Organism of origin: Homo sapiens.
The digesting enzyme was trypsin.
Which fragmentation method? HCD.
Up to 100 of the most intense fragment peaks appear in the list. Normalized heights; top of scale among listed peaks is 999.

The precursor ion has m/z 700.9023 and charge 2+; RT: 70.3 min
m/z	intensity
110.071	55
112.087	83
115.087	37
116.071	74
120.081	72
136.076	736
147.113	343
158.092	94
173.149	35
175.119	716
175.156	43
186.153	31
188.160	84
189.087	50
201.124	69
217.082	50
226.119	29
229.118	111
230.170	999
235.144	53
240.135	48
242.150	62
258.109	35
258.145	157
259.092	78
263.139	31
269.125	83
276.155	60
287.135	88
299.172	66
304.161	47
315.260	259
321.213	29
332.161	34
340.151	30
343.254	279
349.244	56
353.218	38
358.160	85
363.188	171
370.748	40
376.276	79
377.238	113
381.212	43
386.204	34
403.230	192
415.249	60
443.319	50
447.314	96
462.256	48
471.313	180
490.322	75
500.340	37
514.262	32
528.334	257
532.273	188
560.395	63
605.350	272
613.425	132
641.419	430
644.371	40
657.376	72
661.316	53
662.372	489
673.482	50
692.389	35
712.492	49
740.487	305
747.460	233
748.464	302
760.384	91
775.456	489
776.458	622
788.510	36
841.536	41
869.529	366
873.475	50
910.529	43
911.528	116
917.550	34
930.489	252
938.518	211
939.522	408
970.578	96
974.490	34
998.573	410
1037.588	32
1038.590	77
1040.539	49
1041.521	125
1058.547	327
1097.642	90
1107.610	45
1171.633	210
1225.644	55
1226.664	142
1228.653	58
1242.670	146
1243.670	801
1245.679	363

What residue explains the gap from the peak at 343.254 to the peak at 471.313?
The gap equals 128.059 and corresponds to glutamine (Q), which has a residue mass of 128.059.

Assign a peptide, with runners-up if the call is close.
(tmt)-LQGLVEEVER, probability 99%

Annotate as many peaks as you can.
112.087 = immonium R-NH3, 158.092 = y1-NH3, 175.119 = y1, 230.170 = intact tag, 287.135 = y2-NH3, 299.172 = internal QGL, 304.161 = y2, 315.260 = a1, 340.151 = internal VEE-H2O, 343.254 = b1, 358.160 = internal VEE, 386.204 = y3-NH3, 403.230 = y3, 443.319 = a2, 471.313 = b2, 500.340 = a3, 514.262 = y4-H2O, 528.334 = b3, 532.273 = y4, 613.425 = a4, 641.419 = b4, 661.316 = y5, 692.389 = parent-NH3 2+, 712.492 = a5, 740.487 = b5, 760.384 = y6, 841.536 = a6, 869.529 = b6, 873.475 = y7, 930.489 = y8, 970.578 = a7, 998.573 = b7, 1040.539 = y9-H2O, 1041.521 = y9-NH3, 1058.547 = y9, 1097.642 = b8

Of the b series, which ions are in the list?
b1, b2, b3, b4, b5, b6, b7 and b8.

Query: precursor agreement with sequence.
The error is +1.9 ppm relative to the theoretical m/z of 700.9010.

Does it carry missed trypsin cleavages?
Count: 0.